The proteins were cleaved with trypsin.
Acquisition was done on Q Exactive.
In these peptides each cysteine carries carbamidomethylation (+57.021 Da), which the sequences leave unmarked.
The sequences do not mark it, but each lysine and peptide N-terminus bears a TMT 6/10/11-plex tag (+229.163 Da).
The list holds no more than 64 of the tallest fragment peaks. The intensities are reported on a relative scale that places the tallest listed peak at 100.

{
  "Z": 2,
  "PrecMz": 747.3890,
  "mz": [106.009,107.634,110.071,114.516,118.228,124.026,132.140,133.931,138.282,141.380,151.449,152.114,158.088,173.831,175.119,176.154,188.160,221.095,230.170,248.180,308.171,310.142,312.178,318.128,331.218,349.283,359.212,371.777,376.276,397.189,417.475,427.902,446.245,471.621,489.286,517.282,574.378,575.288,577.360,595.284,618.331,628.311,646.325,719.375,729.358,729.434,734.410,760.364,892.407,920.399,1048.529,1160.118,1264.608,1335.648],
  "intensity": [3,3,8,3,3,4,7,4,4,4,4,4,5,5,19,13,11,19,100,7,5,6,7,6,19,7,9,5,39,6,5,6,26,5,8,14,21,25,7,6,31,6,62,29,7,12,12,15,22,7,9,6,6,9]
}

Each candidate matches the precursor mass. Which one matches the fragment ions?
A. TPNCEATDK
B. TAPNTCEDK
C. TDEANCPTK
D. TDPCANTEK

Candidate C. Series b and y, matched ions: 2 for A, 2 for B, 10 for C and 4 for D.

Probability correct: 99%
Ion assignments: whole tag at 230.170, b4 at 646.325, y1 at 376.276, a4 at 618.331, b2 at 446.245, b3 at 575.288, a6 at 892.407, y3 at 574.378, b1 at 331.218, b5 at 760.364, y4 at 734.410, y7 at 1048.529, b6 at 920.399, b4-H2O at 628.311